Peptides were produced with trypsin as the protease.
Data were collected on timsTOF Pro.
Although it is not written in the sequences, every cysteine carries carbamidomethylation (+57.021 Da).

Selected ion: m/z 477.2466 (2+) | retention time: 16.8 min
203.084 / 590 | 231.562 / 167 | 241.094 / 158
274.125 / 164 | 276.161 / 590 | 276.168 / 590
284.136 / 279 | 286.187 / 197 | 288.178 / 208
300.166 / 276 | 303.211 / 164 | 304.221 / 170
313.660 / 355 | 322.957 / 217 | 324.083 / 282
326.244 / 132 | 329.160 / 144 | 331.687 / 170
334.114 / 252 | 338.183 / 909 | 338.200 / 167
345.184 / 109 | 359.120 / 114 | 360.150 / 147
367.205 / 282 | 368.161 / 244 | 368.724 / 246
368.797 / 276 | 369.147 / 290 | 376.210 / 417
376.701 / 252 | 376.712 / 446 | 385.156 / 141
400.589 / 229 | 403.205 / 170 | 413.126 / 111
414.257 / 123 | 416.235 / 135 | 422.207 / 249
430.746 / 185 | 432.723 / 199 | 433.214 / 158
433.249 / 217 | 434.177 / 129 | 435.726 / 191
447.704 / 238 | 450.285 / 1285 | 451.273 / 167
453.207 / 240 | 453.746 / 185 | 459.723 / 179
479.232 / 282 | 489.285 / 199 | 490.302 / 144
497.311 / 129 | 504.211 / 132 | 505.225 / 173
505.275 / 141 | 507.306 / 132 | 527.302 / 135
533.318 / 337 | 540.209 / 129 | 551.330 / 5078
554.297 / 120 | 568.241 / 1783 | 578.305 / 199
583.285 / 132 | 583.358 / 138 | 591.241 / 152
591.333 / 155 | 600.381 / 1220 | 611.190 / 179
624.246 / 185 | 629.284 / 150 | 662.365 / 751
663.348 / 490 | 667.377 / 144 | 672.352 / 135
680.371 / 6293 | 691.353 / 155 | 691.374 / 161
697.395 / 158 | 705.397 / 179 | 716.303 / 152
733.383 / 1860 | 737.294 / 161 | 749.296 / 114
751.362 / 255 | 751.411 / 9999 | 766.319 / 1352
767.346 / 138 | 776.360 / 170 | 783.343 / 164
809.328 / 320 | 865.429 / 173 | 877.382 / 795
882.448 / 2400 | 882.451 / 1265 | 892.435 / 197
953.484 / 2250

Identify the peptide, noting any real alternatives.
#1 AMAETFKR: confident, 99%

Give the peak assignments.
y6: 751.41
y5: 680.37
y4: 551.33
parent: 953.48
y3: 450.29
y7: 882.45
y5-H2O: 662.37
b2: 203.08
y4++: 276.17
y5-NH3: 663.35
y6++: 376.21
y4-H2O: 533.32
y6-H2O++: 367.21
y3-NH3: 433.25
y7-H2O++: 432.72
y2-NH3: 286.19
y7-NH3: 865.43
y5-H2O++: 331.69
b3: 274.13
y2: 303.21
y7-NH3++: 433.21
b4-H2O: 385.16
b5: 504.21

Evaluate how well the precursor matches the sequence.
We calculate m/z 477.2473, so the error is -1.5 ppm.

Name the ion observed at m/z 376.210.
The peak at m/z 376.210 belongs to y6++, i.e. the last 6 residues (AETFKR), charge 2+.